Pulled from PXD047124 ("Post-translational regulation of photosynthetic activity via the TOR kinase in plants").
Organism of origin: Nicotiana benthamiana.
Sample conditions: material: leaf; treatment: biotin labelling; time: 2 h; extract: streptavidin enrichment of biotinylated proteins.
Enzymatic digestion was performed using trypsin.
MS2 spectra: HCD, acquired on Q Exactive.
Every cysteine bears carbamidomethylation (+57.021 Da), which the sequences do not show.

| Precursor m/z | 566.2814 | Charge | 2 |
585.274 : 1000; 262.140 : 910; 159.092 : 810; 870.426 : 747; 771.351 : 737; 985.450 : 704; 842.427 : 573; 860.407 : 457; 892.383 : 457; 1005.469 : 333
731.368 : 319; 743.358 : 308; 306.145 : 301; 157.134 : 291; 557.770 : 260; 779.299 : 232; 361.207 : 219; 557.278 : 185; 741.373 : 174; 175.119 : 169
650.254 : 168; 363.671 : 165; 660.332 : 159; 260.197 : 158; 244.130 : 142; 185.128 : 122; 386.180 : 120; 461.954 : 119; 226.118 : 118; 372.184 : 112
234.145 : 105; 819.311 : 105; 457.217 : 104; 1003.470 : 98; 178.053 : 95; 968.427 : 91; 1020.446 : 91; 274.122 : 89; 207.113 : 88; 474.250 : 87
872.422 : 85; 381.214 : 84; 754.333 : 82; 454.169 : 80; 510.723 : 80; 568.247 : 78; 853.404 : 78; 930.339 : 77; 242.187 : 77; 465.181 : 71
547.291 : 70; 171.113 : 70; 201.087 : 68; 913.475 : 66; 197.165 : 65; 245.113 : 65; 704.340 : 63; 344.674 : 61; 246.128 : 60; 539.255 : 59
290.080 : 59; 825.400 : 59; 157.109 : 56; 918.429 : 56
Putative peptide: RGENQWVDK
How sure: high, 99%
Mods: none
Molecular formula: C48H74N16O16
Monoisotopic mass: 1130.5469 Da
Explained intensity: 56%
Backbone bonds with an ion: 6 of 8
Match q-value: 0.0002
Residues the ladder does not order: R1-G2, E3-N4
Fragment annotation: 159.092 (W immonium), 244.130 (y2-H2O), 245.113 (y2-NH3), 262.140 (y2), 361.207 (y3), 386.180 (b6++), 457.217 (b4), 547.291 (y4), 557.278 (p-H2O++), 557.770 (p-NH3++), 568.247 (b5-NH3), 585.274 (b5), 743.358 (a6), 754.333 (b6-NH3), 771.351 (b6), 842.427 (a7), 853.404 (b7-NH3), 870.426 (b7), 918.429 (y7), 968.427 (b8-NH3), 985.450 (b8)
Probably co-isolated: LCEAADEAVR (2+, m/z 567.27): 175.119 (y1), 274.122 (b2), 660.332 (y6), 731.368 (y7), 860.407 (y8), 1020.446 (y9)